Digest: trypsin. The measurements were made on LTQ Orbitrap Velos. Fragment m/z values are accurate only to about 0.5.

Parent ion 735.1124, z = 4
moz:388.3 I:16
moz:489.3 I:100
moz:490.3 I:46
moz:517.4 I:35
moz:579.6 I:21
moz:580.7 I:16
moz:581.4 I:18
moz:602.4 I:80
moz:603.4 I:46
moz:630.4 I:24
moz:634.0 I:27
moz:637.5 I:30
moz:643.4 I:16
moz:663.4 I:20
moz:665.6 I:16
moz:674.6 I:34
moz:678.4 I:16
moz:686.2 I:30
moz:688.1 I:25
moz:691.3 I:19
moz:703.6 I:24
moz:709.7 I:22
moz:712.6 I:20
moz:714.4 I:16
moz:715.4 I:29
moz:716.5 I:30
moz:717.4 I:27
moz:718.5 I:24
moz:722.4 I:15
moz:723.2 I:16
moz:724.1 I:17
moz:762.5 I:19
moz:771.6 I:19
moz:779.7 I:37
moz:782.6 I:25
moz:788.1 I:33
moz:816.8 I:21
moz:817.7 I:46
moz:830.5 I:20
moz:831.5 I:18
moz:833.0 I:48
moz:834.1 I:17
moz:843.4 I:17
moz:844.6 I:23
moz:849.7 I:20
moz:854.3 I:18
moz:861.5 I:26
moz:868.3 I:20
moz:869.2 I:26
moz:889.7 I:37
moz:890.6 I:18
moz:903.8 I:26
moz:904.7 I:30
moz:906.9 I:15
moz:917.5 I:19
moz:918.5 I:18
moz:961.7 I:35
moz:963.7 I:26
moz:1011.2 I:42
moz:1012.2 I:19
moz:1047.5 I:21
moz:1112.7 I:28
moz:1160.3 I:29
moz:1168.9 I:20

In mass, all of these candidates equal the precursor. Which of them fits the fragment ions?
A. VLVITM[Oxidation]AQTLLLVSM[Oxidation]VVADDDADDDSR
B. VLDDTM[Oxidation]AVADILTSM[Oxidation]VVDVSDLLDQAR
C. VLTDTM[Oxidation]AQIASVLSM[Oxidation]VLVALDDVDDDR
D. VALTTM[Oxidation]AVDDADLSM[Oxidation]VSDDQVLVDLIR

It is B, VLDDTM[Oxidation]AVADILTSM[Oxidation]VVDVSDLLDQAR. Matched ions (b and y): 1 for A, 14 for B, 2 for C and 3 for D.

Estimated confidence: 0.99
Fragment matches:
y4: 489.3
y5: 602.4
y12++: 665.6
b13++: 688.1
b6: 691.3
y6: 715.4
b7: 762.5
y14++: 782.6
y7: 830.5
y15++: 833.0
b8-H2O: 843.4
b8: 861.5
y16++: 889.7
y8: 917.5
b18++: 961.7
b19++: 1011.2
b10: 1047.5
b22++: 1168.9